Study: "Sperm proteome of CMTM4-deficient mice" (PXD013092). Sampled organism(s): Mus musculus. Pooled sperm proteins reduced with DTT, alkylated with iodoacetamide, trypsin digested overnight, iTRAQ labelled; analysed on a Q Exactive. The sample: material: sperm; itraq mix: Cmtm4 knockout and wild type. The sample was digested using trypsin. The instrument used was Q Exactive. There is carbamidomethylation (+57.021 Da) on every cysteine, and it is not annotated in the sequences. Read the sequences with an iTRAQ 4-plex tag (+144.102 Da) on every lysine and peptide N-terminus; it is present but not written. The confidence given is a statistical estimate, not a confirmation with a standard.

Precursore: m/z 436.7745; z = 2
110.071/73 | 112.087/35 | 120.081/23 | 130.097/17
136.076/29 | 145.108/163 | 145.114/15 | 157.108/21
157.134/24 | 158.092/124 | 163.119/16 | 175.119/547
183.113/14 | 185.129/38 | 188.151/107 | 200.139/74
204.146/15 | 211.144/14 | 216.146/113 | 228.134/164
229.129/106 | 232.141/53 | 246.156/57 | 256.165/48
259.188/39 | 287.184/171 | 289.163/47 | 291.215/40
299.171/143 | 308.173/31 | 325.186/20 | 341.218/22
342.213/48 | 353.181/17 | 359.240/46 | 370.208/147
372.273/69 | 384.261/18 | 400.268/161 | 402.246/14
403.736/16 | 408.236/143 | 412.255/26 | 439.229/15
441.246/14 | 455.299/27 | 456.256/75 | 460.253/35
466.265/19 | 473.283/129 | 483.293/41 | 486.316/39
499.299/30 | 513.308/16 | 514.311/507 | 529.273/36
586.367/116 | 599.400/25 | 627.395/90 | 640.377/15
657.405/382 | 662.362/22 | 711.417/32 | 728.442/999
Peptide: AAINIAR (0.99)
Mods: only the fixed ones | Elemental formula: C35[13C]3H69N12[15N]O10 | Calculated monoisotopic mass: 871.5361 Da | Precursor error: -1.9 ppm | Matched intensity: 64% | Backbone bonds with an ion: 6 of 6 | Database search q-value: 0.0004 | From protein: Cilia- and flagella-associated protein 299 (Cfap299, Q810M1) | Taxon: Mus musculus | Order not fixed by the main ion series: none
Fragment ions:
  112.087 Imm-R-NH3
  145.108 cleaved tag
  157.108 y1-H2O
  157.134 int AI-CO
  158.092 y1-NH3
  175.119 y1
  185.129 int AI
  188.151 a1
  200.139 int IN-CO
  216.146 b1
  228.134 int IN
  229.129 y2-NH3
  246.156 y2
  259.188 a2
  287.184 b2
  299.171 int AIN
  341.218 int INI
  342.213 y3-NH3
  359.240 y3
  372.273 a3
  400.268 b3
  412.255 int AINI
  456.256 y4-NH3
  473.283 y4
  486.316 a4
  514.311 b4
  586.367 y5
  599.400 a5
  627.395 b5
  640.377 y6-NH3
  657.405 y6